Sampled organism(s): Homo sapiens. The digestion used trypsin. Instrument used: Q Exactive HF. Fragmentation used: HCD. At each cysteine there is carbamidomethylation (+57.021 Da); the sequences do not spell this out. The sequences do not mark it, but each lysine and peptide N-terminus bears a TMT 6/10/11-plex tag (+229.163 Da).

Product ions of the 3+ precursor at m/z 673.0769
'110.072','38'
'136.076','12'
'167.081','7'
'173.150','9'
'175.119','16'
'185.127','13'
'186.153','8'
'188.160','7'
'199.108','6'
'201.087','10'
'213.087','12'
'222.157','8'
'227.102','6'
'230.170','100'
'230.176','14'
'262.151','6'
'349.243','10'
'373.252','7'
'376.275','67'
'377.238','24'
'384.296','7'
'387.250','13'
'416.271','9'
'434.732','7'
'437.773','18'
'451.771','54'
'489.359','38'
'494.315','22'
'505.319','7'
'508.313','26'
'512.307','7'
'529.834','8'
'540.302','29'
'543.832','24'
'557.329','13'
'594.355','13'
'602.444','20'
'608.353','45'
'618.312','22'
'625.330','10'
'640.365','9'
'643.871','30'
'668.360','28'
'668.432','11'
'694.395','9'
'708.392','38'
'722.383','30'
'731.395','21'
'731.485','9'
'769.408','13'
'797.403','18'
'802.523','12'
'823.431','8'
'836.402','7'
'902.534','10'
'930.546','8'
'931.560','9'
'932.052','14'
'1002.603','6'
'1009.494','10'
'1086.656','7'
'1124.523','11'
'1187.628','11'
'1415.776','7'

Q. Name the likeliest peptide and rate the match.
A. GKEELAEAEIIK, probability 99%

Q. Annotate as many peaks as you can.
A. 230.170: intact tag, 376.275: y1, 387.250: b3^2, 451.771: b4^2, 489.359: y2, 508.313: b5^2, 543.832: b6^2, 602.444: y3, 608.353: b7^2, 643.871: b8^2, 708.392: b9^2, 731.485: y4, 802.523: y5, 902.534: b4, 931.560: y6, 1002.603: y7, 1086.656: b6, 1415.776: b9

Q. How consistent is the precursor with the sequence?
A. Calculation gives m/z 673.0765, hence an error of +0.7 ppm.